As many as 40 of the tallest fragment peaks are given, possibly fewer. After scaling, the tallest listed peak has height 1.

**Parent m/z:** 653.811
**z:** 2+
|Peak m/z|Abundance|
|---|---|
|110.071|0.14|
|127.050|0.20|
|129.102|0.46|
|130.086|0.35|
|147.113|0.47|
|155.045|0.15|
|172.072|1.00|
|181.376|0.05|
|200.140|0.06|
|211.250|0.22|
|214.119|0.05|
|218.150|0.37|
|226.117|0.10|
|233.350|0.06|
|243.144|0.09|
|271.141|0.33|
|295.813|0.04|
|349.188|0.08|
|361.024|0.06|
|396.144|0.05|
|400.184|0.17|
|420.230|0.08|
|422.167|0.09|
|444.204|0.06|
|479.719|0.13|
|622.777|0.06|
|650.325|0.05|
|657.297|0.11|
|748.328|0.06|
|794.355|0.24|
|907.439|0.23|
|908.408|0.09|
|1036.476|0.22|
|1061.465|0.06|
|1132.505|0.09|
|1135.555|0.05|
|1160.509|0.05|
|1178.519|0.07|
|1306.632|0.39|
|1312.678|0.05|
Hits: no reliable match
Observed mass: 1305.607 Da

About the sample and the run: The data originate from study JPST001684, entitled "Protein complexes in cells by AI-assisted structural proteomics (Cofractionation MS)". This sample is of Bacillus subtilis subsp. subtilis str. 168 origin. The sample: strain: 168. The proteins were cleaved with trypsin. These spectra were measured on Q Exactive.